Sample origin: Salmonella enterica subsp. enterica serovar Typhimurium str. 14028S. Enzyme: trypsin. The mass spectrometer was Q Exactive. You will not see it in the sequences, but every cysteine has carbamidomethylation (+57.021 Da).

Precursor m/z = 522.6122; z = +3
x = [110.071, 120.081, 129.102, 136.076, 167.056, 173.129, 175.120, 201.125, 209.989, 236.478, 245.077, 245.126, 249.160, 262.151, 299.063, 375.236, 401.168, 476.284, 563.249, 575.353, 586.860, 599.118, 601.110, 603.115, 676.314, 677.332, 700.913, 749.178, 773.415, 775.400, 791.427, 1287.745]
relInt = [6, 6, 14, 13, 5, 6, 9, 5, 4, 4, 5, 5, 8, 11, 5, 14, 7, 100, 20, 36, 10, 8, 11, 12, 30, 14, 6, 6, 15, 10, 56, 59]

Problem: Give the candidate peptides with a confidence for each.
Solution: FKGDDIVDTVTLSR
ID confidence: 98%
Close rivals: none in contention

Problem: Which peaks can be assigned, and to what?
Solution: y4+ at 476.284, y7+ at 791.427, y5+ at 575.353, b5+ at 563.249, y7-H2O+ at 773.415, y3+ at 375.236, y2+ at 262.151, b7+ at 775.400, y1+ at 175.120, int GDDI at 401.168, immonium F at 120.081, int TV-CO at 173.129, y2-NH3+ at 245.126, int TV at 201.125

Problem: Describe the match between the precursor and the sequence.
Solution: The calculated m/z comes out at 522.6105, for an error of +3.2 ppm.